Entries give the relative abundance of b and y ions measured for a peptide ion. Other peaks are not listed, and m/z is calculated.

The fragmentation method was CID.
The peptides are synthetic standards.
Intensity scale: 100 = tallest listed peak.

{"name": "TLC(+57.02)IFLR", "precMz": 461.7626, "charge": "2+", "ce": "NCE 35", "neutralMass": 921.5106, "mz": [175.119,215.139,288.203,354.697,375.170,411.239,435.271,488.254,548.355,635.322,708.386,748.406,821.470], "intensity": [2.5,23.3,3.9,27.6,7.4,3.0,13.7,4.3,19.8,1.7,100.0,2.6,0.3], "assignment": ["y1","b2","y2","y5^2","b3","y6^2","y3","b4","y4","b5","y5","b6","y6"]}

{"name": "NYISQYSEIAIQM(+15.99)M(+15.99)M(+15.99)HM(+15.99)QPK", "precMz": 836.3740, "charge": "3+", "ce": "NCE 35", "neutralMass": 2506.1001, "mz": [244.166,260.133,278.114,372.224,391.198,402.181,478.230,519.260,549.216,606.288,613.245,669.787,705.306,769.352,803.354,856.384,869.885,950.389,951.417,985.426,994.931,1015.446,1097.425,1098.510,1115.504,1169.547,1181.005,1197.036,1225.483,1282.631,1338.567,1409.604,1410.690,1557.725], "intensity": [0.8,0.4,5.8,0.7,13.3,0.4,1.8,0.9,1.0,2.0,1.0,2.7,8.0,3.2,1.2,0.5,10.8,1.3,15.7,0.5,1.0,12.1,0.9,1.5,100.0,1.1,1.3,3.0,2.4,1.4,0.6,1.9,1.3,0.2], "assignment": ["y2","y4^2","b2","y3","b3","y6^2","b4","y4","y8^2","b5","y9^2","y10^2","y11^2","b6","y6","b7","y14^2","y7","y15^2","b8","b16^2","y16^2","y8","b9","y18^2","b10","b19^2","y19^2","y9","b11","y10","y11","b12","b13"]}

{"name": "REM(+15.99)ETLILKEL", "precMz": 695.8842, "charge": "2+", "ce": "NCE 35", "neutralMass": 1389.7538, "mz": [261.145,286.151,308.207,332.142,364.749,389.239,415.273,433.186,445.226,479.795,502.324,553.312,562.229,565.816,615.408,617.834,630.337,663.277,728.492,776.361,829.539,889.445,958.582,1002.529,1105.617,1130.624,1234.660], "intensity": [1.9,1.5,0.2,0.3,0.4,15.3,0.1,1.2,2.3,0.4,15.4,0.3,4.6,3.7,3.8,1.0,100.0,4.1,0.7,14.8,3.0,61.8,0.5,91.6,0.4,15.3,0.2], "assignment": ["y2","b2","y5^2","b5^2","y6^2","y3","y7^2","b3","b7^2","y8^2","y4","y9^2","b4","b9^2","y5","y10^2","b10^2","b5","y6","b6","y7","b7","y8","b8","y9","b9","y10"]}

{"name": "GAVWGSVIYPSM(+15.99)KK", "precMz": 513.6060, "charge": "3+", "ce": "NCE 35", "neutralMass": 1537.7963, "mz": [147.113,228.134,255.141,275.208,303.668,385.199,414.214,422.243,441.741,471.235,491.276,509.275,534.792,558.267,563.302,606.328,656.342,657.336,705.876,741.395,769.391,770.420,882.475,933.483,981.544,1030.536,1068.576], "intensity": [0.1,6.0,0.1,0.1,0.4,0.8,5.5,0.1,0.7,76.3,0.6,0.1,2.3,0.3,22.1,1.0,100.0,16.4,36.1,0.2,0.7,0.4,0.1,0.1,0.1,0.1,0.1], "assignment": ["y1","b3","y4^2","y2","y5^2","y6^2","b4","y3","y7^2","b5","y8^2","y4","y9^2","b6","y10^2","y5","y11^2","b7","y12^2","y13^2","y6","b8","y7","b9","y8","b10","y9"]}

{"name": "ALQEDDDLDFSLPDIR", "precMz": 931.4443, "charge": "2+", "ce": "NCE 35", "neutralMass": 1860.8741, "mz": [288.203,313.187,403.230,442.230,500.283,538.293,557.257,613.367,653.320,672.284,700.399,710.833,775.354,787.310,839.384,847.467,895.926,900.395,962.494,1015.421,1075.578,1162.490,1190.605,1249.522,1305.632,1362.606,1420.659,1459.659,1549.702,1574.686,1677.760,1687.770], "intensity": [26.6,1.3,1.9,1.8,100.0,0.5,2.2,27.2,0.5,2.7,39.2,0.5,0.3,5.0,13.5,22.2,1.6,16.1,24.4,13.7,8.1,22.6,5.5,17.4,5.3,46.7,6.0,0.9,6.7,2.9,0.5,4.4], "assignment": ["y2","b3","y3","b4","y4","y9^2","b5","y5","y11^2","b6","y6","y12^2","y13^2","b7","y14^2","y7","y15^2","b8","y8","b9","y9","b10","y10","b11","y11","b12","y12","b13","y13","b14","y14","b15"]}

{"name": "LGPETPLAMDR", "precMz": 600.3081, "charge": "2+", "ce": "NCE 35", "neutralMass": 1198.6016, "mz": [171.113,175.119,268.166,290.146,303.157,397.208,402.208,421.186,492.223,498.256,515.255,543.766,605.308,702.360,708.393,779.430,803.408,910.470,932.451,1025.497,1029.503,1086.525], "intensity": [0.1,0.4,0.4,2.7,0.1,4.1,0.2,2.9,4.0,9.5,100.0,16.7,0.3,46.8,1.9,1.8,15.8,2.5,2.1,1.4,1.5,1.8], "assignment": ["b2","y1","b3","y2","y5^2","b4","y7^2","y3","y4","b5","y9^2","y10^2","y5","y6","b7","b8","y7","b9","y8","b10","y9","y10"]}

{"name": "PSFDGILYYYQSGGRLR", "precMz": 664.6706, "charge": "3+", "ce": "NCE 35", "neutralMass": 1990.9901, "mz": [279.677,288.203,323.193,332.160,387.222,444.304,447.187,468.754,501.326,504.209,558.347,617.293,631.817,645.379,688.359,730.377,744.902,773.412,773.438,830.926,852.904,893.440,904.460,909.446,936.501,947.976,1056.504,1099.564,1219.567,1262.628,1347.626,1375.712,1704.802], "intensity": [0.2,0.2,0.4,1.5,0.6,0.3,9.4,1.6,0.1,0.8,0.5,2.7,14.2,0.5,30.5,1.5,6.8,45.4,45.4,34.7,1.1,0.7,100.0,1.2,0.1,76.7,0.6,0.5,0.1,0.1,0.1,0.1,0.1], "assignment": ["y5^2","y2","y6^2","b3","y7^2","y3","b4","y8^2","y4","b5","y5","b6","y10^2","y6","y11^2","b7","y12^2","y13^2","y7","y14^2","b15^2","b8","y15^2","b16^2","y8","y16^2","b9","y9","b10","y10","b11","y11","b15"]}

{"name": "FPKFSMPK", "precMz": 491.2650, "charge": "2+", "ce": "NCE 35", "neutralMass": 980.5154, "mz": [147.113,244.166,245.128,304.166,369.204,369.686,373.223,375.206,417.731,418.212,462.238,520.292,607.324,609.307,737.401,738.364,834.454,835.417], "intensity": [1.6,21.2,12.1,0.3,69.3,27.7,6.5,4.4,100.0,100.0,10.7,3.3,2.5,38.4,40.5,51.7,11.7,9.6], "assignment": ["y1","y2","b2","b5^2","y6^2","b6^2","b3","y3","y7^2","b7^2","y4","b4","b5","y5","y6","b6","y7","b7"]}

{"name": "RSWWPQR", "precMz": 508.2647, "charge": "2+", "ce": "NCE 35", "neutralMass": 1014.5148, "mz": [175.119,244.140,303.178,308.653,357.180,386.698,400.230,421.209,430.214,430.220,586.310,616.299,713.352,772.389,841.410,859.421], "intensity": [41.2,5.2,2.0,0.6,2.5,0.5,28.2,1.2,10.3,10.3,15.7,100.0,5.2,26.6,76.7,59.4], "assignment": ["y1","b2","y2","b4^2","b5^2","y5^2","y3","b6^2","y6^2","b3","y4","b4","b5","y5","b6","y6"]}

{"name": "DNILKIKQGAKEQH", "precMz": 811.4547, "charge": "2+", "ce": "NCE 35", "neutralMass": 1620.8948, "mz": [230.077,284.135,343.161,399.199,413.178,413.263,456.245,463.246,519.788,541.273,541.322,583.836,584.340,605.369,612.310,640.378,669.331,696.920,697.424,733.920,753.941,797.390,825.519,925.485,953.578,1010.599,1038.569,1081.636,1166.664,1209.731,1279.748,1338.774,1392.832,1466.833], "intensity": [2.5,2.6,26.5,0.1,4.4,4.4,16.4,0.9,2.0,11.5,11.5,14.1,14.1,4.7,6.6,20.0,40.1,4.1,46.3,100.0,90.8,7.9,6.7,54.5,10.2,4.0,46.7,12.7,23.9,17.8,9.4,17.2,0.1,21.4], "assignment": ["b2","y2","b3","y7^2","y3","b7^2","b4","y8^2","y9^2","y4","b10^2","y10^2","b5","b11^2","y5","y11^2","y6","y12^2","b6","b13^2","y13^2","y7","b7","y8","b8","b9","y9","b10","y10","b11","y11","b12","y12","b13"]}